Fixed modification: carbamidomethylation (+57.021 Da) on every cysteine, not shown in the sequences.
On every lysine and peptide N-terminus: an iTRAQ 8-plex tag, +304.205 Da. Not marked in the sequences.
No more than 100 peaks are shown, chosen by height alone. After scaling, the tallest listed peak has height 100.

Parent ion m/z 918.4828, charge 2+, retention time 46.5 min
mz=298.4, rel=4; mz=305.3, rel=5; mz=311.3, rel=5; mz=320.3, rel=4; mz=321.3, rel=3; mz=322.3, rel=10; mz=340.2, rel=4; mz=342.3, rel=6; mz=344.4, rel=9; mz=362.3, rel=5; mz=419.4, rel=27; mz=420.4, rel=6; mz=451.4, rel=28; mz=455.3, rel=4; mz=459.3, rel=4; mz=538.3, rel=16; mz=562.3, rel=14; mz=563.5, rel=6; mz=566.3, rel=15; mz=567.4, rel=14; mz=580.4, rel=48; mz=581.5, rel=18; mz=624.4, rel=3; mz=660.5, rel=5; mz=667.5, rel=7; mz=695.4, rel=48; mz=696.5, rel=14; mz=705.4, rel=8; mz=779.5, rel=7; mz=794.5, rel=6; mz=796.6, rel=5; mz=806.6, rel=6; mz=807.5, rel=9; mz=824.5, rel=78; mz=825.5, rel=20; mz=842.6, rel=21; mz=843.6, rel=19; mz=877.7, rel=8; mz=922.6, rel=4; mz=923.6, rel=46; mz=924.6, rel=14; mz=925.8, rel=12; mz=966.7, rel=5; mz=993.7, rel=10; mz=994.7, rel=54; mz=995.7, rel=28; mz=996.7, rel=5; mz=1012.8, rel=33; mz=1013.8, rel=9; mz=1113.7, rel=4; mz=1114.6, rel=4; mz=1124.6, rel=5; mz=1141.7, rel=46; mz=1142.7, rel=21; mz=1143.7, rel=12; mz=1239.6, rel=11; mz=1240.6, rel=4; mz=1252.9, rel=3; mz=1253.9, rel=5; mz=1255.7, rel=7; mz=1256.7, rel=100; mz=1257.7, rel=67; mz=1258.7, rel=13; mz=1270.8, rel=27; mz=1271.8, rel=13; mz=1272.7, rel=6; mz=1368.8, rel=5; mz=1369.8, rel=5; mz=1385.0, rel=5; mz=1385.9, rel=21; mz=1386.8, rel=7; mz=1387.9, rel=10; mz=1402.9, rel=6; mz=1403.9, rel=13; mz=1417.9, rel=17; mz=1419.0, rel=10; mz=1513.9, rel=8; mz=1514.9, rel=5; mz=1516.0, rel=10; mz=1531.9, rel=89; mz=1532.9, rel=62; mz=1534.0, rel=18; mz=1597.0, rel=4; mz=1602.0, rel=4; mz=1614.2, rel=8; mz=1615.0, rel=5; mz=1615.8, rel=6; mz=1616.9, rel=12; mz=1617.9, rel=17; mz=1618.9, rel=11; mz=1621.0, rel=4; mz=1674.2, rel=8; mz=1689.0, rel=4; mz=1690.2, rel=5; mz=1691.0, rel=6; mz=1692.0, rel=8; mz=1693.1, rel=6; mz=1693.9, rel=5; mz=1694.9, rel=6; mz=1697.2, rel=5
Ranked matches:
- NFEEVAFDEK	confident
Modified residues: only the fixed ones | Molecular formula: C69[13C]14H126N18[15N]2O26 | Calculated monoisotopic mass: 1834.9563 Da | Error: -2.8 ppm | Bonds covered: 8 of 9 | Stretches of unproven order: F7-D8
Peak annotations:
- b1, 419.4
- b1 isotope, 420.4
- y1, 451.4
- a2, 538.3
- y2-H2O or y7-H2O^2+, 562.3
- b2, 566.3
- y2, 580.4
- y2 isotope, 581.5
- a3, 667.5
- y3 or b3, 695.4
- a4, 796.6
- b4-H2O, 806.6
- b4-NH3, 807.5
- b4, 824.5
- b4 isotope, 825.5
- y4, 842.6
- b5, 923.6
- b5 isotope, 924.6
- a6, 966.7
- b6, 994.7
- b6 isotope, 995.7
- y6, 1012.8
- y6 isotope, 1013.8
- a7, 1113.7
- y7, 1141.7
- y7 isotope, 1142.7
- b8-NH3, 1239.6
- b8-NH3 isotope, 1240.6
- b8, 1256.7
- b8 isotope, 1257.7
- y8, 1270.8
- y8 isotope, 1271.8
- b9-NH3, 1368.8
- b9-NH3 isotope, 1369.8
- b9, 1385.9
- b9 isotope, 1386.8
- y9, 1417.9
- y9 isotope, 1419.0

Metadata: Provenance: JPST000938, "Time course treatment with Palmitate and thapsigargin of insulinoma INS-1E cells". The sample under study is from Rattus rattus. Sample details: material: INS-1E insulinoma cells; strain: INS-1E. The sample was digested using trypsin. Fragment spectra were generated by CID and measured on LTQ Orbitrap Velos. MS2 resolution: low (0.5 m/z tolerance).